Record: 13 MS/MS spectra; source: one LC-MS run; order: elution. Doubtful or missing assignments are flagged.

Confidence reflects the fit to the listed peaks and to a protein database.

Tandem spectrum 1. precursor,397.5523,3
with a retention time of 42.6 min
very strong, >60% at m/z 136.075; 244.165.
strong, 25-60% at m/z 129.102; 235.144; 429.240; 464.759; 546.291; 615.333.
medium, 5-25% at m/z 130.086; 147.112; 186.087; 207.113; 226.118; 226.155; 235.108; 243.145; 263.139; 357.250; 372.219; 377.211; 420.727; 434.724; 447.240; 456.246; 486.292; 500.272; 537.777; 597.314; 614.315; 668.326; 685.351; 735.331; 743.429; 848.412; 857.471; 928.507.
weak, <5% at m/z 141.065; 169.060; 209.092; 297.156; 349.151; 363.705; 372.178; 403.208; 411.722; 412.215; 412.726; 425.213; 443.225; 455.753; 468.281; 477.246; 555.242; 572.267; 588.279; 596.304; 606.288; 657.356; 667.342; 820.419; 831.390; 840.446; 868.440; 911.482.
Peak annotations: 147.112 (y1), 244.165 (y2), 357.250 (y3), 486.292 (y4), 615.333 (y5), 743.429 (y6), 372.219 (y6^2+), 857.471 (y7), 429.240 (y7^2+), 928.507 (y8), 464.759 (y8^2+), 546.291 (y9^2+), 263.139 (b2), 129.102 (y1-H2O), 130.086 (y1-NH3), 226.155 (y2-H2O), 468.281 (y4-H2O), 363.705 (y6-NH3^2+), 840.446 (y7-NH3), 420.727 (y7-NH3^2+), 911.482 (y8-NH3), 455.753 (y8-H2O^2+), 456.246 (y8-NH3^2+), 537.777 (y9-NH3^2+), 235.144 (a2), 186.087 (internal AN), 207.113 (internal YA-CO), 235.108 (internal YA), 243.145 (internal NK), 349.151 (internal YAN), 372.178 (internal EEL), 443.225 (internal ANKE), 477.246 (internal YANK), 500.272 (internal KEEL), 136.075 (imm. Y)
Match: VYANKEELPK
Estimated probability: 0.99
Competing matches: none close
Mods: none
Backbone bonds with an ion: 9 of 9
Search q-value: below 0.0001

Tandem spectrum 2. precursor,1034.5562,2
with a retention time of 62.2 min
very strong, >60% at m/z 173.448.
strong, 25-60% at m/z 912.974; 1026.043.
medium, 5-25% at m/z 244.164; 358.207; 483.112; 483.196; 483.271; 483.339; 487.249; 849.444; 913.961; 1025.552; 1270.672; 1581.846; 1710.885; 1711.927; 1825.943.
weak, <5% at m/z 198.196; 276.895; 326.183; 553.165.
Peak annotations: 244.164 (y2), 358.207 (y3), 487.249 (y4), 1270.672 (y11), 849.444 (y16^2+), 913.961 (y17^2+), 1581.846 (b15), 1710.885 (b16), 912.974 (b17^2+), 1025.552 (prec-H2O^2+), 1026.043 (prec-NH3^2+)
Match: LKEGAGLEATRNEIVENPK
Estimated probability: 0.90
Competing matches: none close
Mods: none
Backbone bonds with an ion: 6 of 18
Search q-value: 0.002

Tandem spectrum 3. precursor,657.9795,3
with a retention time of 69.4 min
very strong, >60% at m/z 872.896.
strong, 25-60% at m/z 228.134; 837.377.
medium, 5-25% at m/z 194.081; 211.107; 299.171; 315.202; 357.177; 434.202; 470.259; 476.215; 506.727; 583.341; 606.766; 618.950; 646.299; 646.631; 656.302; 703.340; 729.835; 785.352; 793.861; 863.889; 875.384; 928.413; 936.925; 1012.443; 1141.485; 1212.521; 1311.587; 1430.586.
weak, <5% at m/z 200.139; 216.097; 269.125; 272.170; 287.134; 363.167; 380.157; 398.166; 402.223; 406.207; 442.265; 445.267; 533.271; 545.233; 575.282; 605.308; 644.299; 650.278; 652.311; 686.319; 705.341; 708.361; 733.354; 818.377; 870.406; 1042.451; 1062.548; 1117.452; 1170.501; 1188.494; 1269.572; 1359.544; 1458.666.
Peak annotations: 315.202 (y3), 476.215 (y4), 575.282 (y5), 703.340 (y6), 818.377 (y7), 875.384 (y8), 1012.443 (y9), 506.727 (y9^2+), 1141.485 (y10), 1212.521 (y11), 606.766 (y11^2+), 1311.587 (y12), 656.302 (y12^2+), 1458.666 (y13), 729.835 (y13^2+), 793.861 (y14^2+), 837.377 (y15^2+), 872.896 (y16^2+), 936.925 (y17^2+), 228.134 (b2), 299.171 (b3), 1269.572 (b12), 686.319 (y6-NH3), 785.352 (y14-NH3^2+), 863.889 (y16-H2O^2+), 928.413 (y17-NH3^2+), 211.107 (b2-NH3), 644.299 (b6-NH3), 200.139 (a2), 216.097 (internal SQ), 269.125 (internal QAS-H2O), 287.134 (internal QAS), 363.167 (internal SQF), 434.202 (internal ASQF)
Match: VQASQFVAEHGDQVC[+58.0055]PAK
Estimated probability: 0.90
Competing matches: none close

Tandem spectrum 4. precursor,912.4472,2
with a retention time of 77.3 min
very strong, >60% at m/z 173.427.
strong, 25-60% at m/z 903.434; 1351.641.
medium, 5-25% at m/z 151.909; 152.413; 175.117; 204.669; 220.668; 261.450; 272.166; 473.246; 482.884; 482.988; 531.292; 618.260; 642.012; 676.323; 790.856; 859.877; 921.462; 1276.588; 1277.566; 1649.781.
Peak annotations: 175.117 (y1), 921.462 (y8), 1351.641 (y12), 676.323 (y12^2+), 473.246 (b5), 903.434 (b9), 1276.588 (b13), 1649.781 (b16), 531.292 (y4-NH3)
Match: SGATRPGFEGGQMPLYR
Estimated probability: 0.90
Competing matches: none close
Mods: none
Backbone bonds with an ion: 4 of 16
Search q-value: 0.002

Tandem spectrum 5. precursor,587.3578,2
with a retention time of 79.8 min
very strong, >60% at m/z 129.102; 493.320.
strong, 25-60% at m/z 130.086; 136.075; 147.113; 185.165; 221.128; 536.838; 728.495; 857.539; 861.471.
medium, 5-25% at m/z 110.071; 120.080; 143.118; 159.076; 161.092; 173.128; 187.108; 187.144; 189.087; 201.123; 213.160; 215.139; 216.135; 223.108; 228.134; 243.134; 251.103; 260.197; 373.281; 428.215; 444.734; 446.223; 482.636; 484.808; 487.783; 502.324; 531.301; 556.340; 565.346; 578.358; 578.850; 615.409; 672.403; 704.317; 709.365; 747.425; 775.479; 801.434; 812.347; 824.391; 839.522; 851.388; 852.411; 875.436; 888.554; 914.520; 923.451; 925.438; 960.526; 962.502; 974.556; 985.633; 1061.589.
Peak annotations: 147.113 (y1), 260.197 (y2), 373.281 (y3), 502.324 (y4), 615.409 (y5), 728.495 (y6), 857.539 (y7), 985.633 (y8), 493.320 (y8^2+), 536.838 (y9^2+), 189.087 (b2), 446.223 (b4), 672.403 (b6), 801.434 (b7), 914.520 (b8), 129.102 (y1-H2O), 130.086 (y1-NH3), 839.522 (y7-H2O), 484.808 (y8-NH3^2+), 428.215 (b4-H2O), 161.092 (a2), 578.358 (prec-H2O^2+), 578.850 (prec-NH3^2+)
Match: TSKEILEIIK
Estimated probability: 0.99
Competing matches: none close
Mods: none
Backbone bonds with an ion: 9 of 9
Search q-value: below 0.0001

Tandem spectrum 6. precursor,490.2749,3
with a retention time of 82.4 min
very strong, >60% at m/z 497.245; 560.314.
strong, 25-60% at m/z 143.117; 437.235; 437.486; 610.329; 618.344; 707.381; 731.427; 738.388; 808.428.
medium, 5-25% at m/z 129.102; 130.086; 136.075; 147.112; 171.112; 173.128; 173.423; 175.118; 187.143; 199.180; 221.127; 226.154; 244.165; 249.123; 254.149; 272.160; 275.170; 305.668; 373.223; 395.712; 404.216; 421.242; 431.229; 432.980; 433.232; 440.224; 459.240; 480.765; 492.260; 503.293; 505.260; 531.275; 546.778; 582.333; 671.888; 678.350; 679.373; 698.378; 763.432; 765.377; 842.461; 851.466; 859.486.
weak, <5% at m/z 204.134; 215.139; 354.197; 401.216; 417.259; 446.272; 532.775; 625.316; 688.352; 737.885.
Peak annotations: 147.112 (y1), 275.170 (y3), 404.216 (y4), 505.260 (y5), 618.344 (y6), 731.427 (y7), 859.486 (y8), 440.224 (b4), 497.245 (b5), 249.123 (b5^2+), 610.329 (b6), 305.668 (b6^2+), 738.388 (b7), 851.466 (b8), 129.102 (y1-H2O), 130.086 (y1-NH3), 842.461 (y8-NH3), 421.242 (y8-H2O^2+), 582.333 (a6)
Match: RDPAGLQILTEGAK
Estimated probability: 0.99
Competing matches: none close
Mods: none
Backbone bonds with an ion: 9 of 13
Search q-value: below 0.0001
Further peaks fit a co-eluting peptide: GLTFGGSLAR/2 at m/z 489.77, with 171.112 (b2), 175.118 (y1), 272.160 (b3), 446.272 (y4), 503.293 (y5), 560.314 (y6), 707.381 (y7), 808.428 (y8)

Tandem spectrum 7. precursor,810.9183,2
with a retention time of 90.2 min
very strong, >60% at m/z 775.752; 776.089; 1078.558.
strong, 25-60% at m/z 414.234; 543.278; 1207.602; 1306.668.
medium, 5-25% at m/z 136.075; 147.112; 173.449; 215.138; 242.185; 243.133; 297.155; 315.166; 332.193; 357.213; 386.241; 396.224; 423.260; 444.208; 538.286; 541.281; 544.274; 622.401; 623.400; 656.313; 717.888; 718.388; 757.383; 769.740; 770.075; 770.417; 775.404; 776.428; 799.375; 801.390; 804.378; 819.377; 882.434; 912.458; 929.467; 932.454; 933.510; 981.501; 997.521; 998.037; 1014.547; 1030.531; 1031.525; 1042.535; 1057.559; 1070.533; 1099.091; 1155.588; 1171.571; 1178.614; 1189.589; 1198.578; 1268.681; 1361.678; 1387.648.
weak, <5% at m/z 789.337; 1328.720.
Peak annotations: 147.112 (y1), 423.260 (y3), 538.286 (y4), 882.434 (y7), 981.501 (y8), 1078.558 (y9), 1207.602 (y10), 1306.668 (y11), 717.888 (y12^2+), 315.166 (b3), 414.234 (b4), 543.278 (b5), 1198.578 (b11), 242.185 (y2-H2O), 1189.589 (y10-H2O), 297.155 (b3-H2O), 396.224 (b4-H2O), 386.241 (a4), 357.213 (internal EKV), 541.281 (internal PVNMV), 136.075 (imm. Y), 718.388 (y12^2+ isotope)
Match: GEKVEPVNMVDYIK
Estimated probability: 0.99
Competing matches: none close
Mods: none
Backbone bonds with an ion: 9 of 13
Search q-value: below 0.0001

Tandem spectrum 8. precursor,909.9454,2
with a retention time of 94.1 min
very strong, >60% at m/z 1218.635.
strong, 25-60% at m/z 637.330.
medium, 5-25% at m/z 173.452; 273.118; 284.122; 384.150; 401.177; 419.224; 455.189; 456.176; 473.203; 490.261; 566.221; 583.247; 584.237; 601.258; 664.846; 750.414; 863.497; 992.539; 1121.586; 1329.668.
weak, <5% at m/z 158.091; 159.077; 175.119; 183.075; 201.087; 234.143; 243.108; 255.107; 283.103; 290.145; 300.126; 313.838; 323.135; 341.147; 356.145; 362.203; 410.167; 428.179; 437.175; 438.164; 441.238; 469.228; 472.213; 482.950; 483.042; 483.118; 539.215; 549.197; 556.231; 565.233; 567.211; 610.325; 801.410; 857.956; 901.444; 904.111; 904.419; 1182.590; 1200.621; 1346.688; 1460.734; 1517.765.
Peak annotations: 234.143 (y2), 362.203 (y4), 419.224 (y5), 490.261 (y6), 637.330 (y7), 750.414 (y8), 863.497 (y9), 992.539 (y10), 1121.586 (y11), 1218.635 (y12), 1346.688 (y13), 1460.734 (y14), 1517.765 (y15), 201.087 (b2), 473.203 (b5), 601.258 (b6), 1200.621 (y12-H2O), 1329.668 (y13-NH3), 664.846 (y13-H2O^2+), 183.075 (b2-H2O), 284.122 (b3-H2O), 341.147 (b4-H2O), 455.189 (b5-H2O), 456.176 (b5-NH3), 583.247 (b6-H2O), 159.077 (internal TG), 243.108 (internal NQ), 255.107 (internal TGN-H2O), 273.118 (internal TGN), 356.145 (internal PEE), 401.177 (internal TGNQ), 469.228 (internal PEEI)
Match: EATGNQPEEIIFAGGASK
Estimated probability: 0.99
Competing matches: none close
Mods: none
Backbone bonds with an ion: 14 of 17
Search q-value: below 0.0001

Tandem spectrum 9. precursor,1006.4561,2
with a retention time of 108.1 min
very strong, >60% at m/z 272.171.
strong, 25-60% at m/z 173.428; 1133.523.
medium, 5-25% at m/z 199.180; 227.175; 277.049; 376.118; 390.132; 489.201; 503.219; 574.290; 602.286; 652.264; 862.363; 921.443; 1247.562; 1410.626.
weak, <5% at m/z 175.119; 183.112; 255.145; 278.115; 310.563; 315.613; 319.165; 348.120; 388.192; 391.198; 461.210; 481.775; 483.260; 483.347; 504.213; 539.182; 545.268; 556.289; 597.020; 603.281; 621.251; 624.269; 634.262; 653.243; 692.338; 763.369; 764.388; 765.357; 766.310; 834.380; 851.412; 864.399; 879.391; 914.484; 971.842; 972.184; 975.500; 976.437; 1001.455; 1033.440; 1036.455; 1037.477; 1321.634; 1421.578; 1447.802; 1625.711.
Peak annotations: 175.119 (y1), 272.171 (y2), 545.268 (y5), 692.338 (y6), 763.369 (y7), 921.443 (y9), 1133.523 (y11), 1247.562 (y12), 1410.626 (y13), 227.175 (b2), 388.192 (b3), 503.219 (b4), 602.286 (b5), 765.357 (b6), 879.391 (b7), 976.437 (b8), 1625.711 (b15), 255.145 (y2-NH3), 862.363 (b7-NH3), 199.180 (a2), 574.290 (a5), 277.049 (internal C[+58.0055]D), 278.115 (internal YN), 376.118 (internal C[+58.0055]DV), 390.132 (internal IC[+58.0055]D), 489.201 (internal IC[+58.0055]DV), 539.182 (internal C[+58.0055]DVY)
Match: LIC[+58.0055]DVYNPDGTAFTGDPR
Estimated probability: 0.90
Competing matches: none close

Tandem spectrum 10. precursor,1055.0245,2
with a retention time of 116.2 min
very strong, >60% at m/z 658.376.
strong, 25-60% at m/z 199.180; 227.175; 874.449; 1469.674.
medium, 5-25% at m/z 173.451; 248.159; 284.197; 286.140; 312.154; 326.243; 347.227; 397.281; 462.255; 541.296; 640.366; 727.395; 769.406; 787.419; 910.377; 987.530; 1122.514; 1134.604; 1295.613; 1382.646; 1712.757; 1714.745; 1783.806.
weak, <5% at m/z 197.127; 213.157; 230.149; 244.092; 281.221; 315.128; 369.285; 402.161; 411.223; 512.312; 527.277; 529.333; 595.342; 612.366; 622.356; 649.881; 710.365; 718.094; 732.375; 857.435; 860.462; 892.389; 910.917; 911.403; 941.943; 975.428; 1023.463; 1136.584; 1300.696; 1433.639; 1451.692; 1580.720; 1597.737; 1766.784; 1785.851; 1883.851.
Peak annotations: 248.159 (y2), 347.227 (y3), 462.255 (y4), 658.376 (y6), 787.419 (y7), 874.449 (y8), 987.530 (y9), 1134.604 (y10), 1295.613 (y11), 1382.646 (y12), 1469.674 (y13), 1597.737 (y14), 1712.757 (y15), 1783.806 (y16), 941.943 (y17^2+), 227.175 (b2), 326.243 (b3), 397.281 (b4), 512.312 (b5), 640.366 (b6), 727.395 (b7), 1122.514 (b10), 230.149 (y2-H2O), 769.406 (y7-H2O), 857.435 (y8-NH3), 1580.720 (y14-NH3), 1766.784 (y16-NH3), 622.356 (b6-H2O), 710.365 (b7-NH3), 199.180 (a2), 369.285 (a4), 612.366 (a6), 197.127 (internal PV), 213.157 (internal LV), 244.092 (internal DQ), 284.197 (internal LVA), 286.140 (internal VAD), 312.154 (internal PVD), 315.128 (internal ADQ), 402.161 (internal ADQS), 411.223 (internal PVDV)
Match: ILVADQSSC[+58.0055]FLSEPVDVTK
Estimated probability: 0.90
Competing matches: none close

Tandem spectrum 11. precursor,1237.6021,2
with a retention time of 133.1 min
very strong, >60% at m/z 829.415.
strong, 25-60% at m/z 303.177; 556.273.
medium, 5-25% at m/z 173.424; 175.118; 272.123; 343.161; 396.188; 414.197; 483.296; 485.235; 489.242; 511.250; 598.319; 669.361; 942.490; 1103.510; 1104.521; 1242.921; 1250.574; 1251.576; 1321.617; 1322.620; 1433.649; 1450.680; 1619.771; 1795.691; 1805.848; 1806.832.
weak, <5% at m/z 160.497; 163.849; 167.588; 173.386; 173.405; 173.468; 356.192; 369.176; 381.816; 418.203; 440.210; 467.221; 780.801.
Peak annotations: 175.118 (y1), 303.177 (y2), 418.203 (y3), 489.242 (y4), 829.415 (y8), 942.490 (y9), 1103.510 (y10), 1250.574 (y11), 1321.617 (y12), 1619.771 (y15), 1805.848 (y17), 272.123 (b3), 343.161 (b4), 414.197 (b5), 485.235 (b6), 556.273 (b7), 669.361 (b8), 396.188 (b5-H2O), 467.221 (b6-H2O), 1251.576 (y11 isotope), 1322.620 (y12 isotope)
Match: AAEAAAAIGEGLQAFC[+58.0055]IPGSVADQR
Estimated probability: 0.90
Competing matches: none close

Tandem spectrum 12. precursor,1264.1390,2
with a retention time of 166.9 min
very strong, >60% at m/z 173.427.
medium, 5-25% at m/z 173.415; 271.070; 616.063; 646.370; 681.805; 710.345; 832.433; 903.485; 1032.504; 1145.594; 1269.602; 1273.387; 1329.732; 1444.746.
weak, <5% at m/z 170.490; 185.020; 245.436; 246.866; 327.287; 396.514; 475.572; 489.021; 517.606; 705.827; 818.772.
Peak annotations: 646.370 (y6), 832.433 (y8), 903.485 (y9), 1032.504 (y10), 1145.594 (y11), 1329.732 (y13), 1444.746 (y14), 1269.602 (b12), 710.345 (b7-NH3)
Match: IENAEGIENLDAIIEAADGIMVAR
Estimated probability: 0.90
Competing matches: none close
Mods: none
Backbone bonds with an ion: 8 of 23
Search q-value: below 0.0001

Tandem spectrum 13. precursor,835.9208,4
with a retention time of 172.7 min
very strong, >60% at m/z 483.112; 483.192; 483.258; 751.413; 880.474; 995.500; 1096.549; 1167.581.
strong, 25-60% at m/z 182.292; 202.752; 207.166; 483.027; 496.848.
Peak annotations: 880.474 (y8), 995.500 (y9), 1096.549 (y10), 1167.581 (y11)
Match: GLTSASGVDVLTHALEAYASVMATDYTDGLALK
Estimated probability: 0.60
Competing matches: something else (0.40)

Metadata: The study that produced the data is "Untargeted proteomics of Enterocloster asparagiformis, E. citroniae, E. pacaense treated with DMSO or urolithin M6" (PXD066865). The digesting enzyme was trypsin. MS instrument: Orbitrap Fusion.